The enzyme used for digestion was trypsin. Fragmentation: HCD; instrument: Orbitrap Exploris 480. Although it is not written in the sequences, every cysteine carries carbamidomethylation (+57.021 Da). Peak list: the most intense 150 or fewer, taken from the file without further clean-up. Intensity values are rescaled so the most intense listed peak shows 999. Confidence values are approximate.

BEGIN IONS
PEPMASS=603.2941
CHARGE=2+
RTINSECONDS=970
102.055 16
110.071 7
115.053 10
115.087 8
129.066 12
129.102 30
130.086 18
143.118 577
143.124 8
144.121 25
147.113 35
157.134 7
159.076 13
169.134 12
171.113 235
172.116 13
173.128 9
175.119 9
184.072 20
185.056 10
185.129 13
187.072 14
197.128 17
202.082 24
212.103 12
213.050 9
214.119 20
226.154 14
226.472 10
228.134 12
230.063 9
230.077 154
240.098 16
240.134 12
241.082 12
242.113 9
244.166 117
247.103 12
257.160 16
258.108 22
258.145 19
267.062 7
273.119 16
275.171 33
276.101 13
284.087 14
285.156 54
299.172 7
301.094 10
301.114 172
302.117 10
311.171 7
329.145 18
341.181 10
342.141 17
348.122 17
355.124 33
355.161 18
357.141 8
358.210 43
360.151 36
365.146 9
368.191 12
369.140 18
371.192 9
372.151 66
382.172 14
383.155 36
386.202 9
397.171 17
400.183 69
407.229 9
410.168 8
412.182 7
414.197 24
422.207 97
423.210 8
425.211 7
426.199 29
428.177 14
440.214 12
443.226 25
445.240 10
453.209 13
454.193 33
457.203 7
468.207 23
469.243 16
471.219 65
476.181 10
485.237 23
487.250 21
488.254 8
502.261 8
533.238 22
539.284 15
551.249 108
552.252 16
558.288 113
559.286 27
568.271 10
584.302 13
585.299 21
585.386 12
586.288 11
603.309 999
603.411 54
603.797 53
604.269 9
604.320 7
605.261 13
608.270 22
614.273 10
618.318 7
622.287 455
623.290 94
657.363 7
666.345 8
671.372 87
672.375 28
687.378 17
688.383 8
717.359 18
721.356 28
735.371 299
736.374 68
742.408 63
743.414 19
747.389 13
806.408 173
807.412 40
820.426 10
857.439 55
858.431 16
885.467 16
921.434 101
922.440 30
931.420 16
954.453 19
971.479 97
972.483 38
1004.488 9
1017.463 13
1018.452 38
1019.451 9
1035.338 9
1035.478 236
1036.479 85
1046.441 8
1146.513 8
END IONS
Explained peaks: 147.113 (y1), 275.171 (y2), 422.207 (y3), 551.249 (y4), 622.287 (y5), 735.371 (y6), 368.191 (y6 2+), 806.408 (y7), 921.434 (y8), 1035.478 (y9), 171.113 (b2), 285.156 (b3), 400.183 (b4), 471.219 (b5), 584.302 (b6), 931.420 (b9), 129.102 (y1-H2O), 130.086 (y1-NH3), 258.145 (y2-NH3), 358.210 (y3-CH4SO), 487.250 (y4-CH4SO), 533.238 (y4-H2O), 558.288 (y5-CH4SO), 605.261 (y5-NH3), 671.372 (y6-CH4SO), 717.359 (y6-H2O), 742.408 (y7-CH4SO), 857.439 (y8-CH4SO), 971.479 (y9-CH4SO), 1017.463 (y9-H2O), 1018.452 (y9-NH3), 382.172 (b4-H2O), 383.155 (b4-NH3), 453.209 (b5-H2O), 454.193 (b5-NH3), 143.118 (a2), 257.160 (a3), 443.226 (a5), 157.134 (internal-AI-CO), 159.076 (internal-DA-CO), 185.129 (internal-AI), 187.072 (internal-DA), 202.082 (internal-ND-CO), 214.119 (internal-VN), 230.077 (internal-ND), 276.101 (internal-M(ox)Q), 301.114 (internal-NDA), 329.145 (internal-VND), 348.122 (internal-AEM(ox)), 371.192 (internal-DAIA), 414.197 (internal-NDAI), 476.181 (internal-AEM(ox)Q), 102.055 (imm E), 144.121 (a2 13C), 172.116 (b2 13C), 302.117 (internal-NDA 13C), 423.210 (y3 13C), 488.254 (y4-CH4SO 13C), 552.252 (y4 13C), 623.290 (y5 13C), 672.375 (y6-CH4SO 13C), 736.374 (y6 13C), 743.414 (y7-CH4SO 13C), 807.412 (y7 13C), 922.440 (y8 13C), 972.483 (y9-CH4SO 13C), 1019.451 (y9-NH3 13C), 1036.479 (y9 13C)
Matches:
1. AVNDAIAEM(ox)QK (99%)
Mods: oxidation on M9
Chemical formula: C49H84N14O19S
Theoretical neutral mass: 1204.5758 Da
Precursor mass error: -1.8 ppm
Backbone bonds with an ion: 9 of 10
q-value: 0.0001
Observed mass: 1204.574 Da